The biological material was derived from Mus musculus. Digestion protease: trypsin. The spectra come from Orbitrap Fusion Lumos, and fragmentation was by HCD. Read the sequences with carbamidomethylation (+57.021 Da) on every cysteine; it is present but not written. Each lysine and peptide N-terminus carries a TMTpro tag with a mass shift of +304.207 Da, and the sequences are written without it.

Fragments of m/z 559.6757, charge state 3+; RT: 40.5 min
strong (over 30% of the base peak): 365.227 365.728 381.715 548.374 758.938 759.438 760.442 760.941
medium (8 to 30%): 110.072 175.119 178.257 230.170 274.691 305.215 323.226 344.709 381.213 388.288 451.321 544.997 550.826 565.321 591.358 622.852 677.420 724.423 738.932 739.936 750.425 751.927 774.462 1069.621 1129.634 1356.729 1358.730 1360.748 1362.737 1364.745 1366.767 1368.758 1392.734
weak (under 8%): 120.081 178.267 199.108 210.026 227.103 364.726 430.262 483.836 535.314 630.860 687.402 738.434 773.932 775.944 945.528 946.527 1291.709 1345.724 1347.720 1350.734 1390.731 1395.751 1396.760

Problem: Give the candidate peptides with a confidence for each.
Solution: FRPPTPEPK, probability 90%

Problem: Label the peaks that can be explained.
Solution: y1 = 451.32, y2 = 548.37, y2++ = 274.69, y3 = 677.42, y4 = 774.46, y7 = 1069.62, y7++ = 535.31, b7 = 1129.63, b7++ = 565.32, b2-NH3 = 591.36, b3-NH3++ = 344.71, imm(F) = 120.08, tag ion = 305.22

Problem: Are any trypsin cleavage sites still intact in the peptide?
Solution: No site was missed.

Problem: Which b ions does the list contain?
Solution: b7.

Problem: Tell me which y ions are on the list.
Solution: y1, y2, y3, y4 and y7.